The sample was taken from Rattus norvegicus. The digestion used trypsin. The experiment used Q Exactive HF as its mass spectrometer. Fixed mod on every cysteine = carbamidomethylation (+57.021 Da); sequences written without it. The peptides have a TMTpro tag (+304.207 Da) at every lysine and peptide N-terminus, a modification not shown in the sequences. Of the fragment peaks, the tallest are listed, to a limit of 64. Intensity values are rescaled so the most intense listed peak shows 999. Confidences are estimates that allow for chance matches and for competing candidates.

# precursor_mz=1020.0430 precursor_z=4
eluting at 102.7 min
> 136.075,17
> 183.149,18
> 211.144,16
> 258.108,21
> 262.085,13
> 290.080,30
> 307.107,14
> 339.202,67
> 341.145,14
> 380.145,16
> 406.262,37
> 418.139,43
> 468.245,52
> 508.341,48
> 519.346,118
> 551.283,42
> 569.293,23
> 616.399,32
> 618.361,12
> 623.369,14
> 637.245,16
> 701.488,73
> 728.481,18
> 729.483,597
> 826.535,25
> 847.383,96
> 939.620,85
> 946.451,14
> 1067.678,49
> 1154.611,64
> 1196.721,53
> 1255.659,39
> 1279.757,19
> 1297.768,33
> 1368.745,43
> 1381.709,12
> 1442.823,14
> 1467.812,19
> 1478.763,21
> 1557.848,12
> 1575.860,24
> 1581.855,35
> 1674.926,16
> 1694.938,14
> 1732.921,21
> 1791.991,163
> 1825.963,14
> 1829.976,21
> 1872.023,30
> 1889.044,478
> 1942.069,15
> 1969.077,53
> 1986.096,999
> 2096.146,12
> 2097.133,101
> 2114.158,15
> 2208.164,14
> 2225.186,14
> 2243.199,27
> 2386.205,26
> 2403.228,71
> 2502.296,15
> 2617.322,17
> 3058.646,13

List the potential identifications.
* TLPIPLQETYDVCEQPPPLNVLTPYRDDGK [secure]

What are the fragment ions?
136.075,imm. Y
183.149,int(LP-CO)
211.144,int(LP)
258.108,int(QE)
262.085,int(CE-CO)
290.080,int(CE)
339.202,int(PLQ)
380.145,int(TYD)
406.262,b1
418.139,int(CEQ)
468.245,int(PLQE)
508.341,y2
519.346,b2
569.293,y7-NH3(2+)
616.399,b3
618.361,int(PPPLNV)
623.369,y3
701.488,a4
729.483,b4
826.535,b5
939.620,b6
1067.678,b7
1154.611,y7
1196.721,b8
1255.659,y8
1279.757,b9-H2O
1297.768,b9
1368.745,y9
1442.823,b10-H2O
1467.812,y10
1557.848,b11-H2O
1575.860,b11
1581.855,y11
1674.926,b12
1694.938,y12
1791.991,y13
1872.023,y14-NH3
1889.044,y14
1969.077,y15-NH3
1986.096,y15
2096.146,y16-H2O
2097.133,y16-NH3
2114.158,y16
2225.186,y17-H2O
2243.199,y17
2386.205,y18-NH3
2403.228,y18
2502.296,y19
2617.322,y20

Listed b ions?
b1, b2, b3, b4, b5, b6, b7, b8, b9, b11 and b12.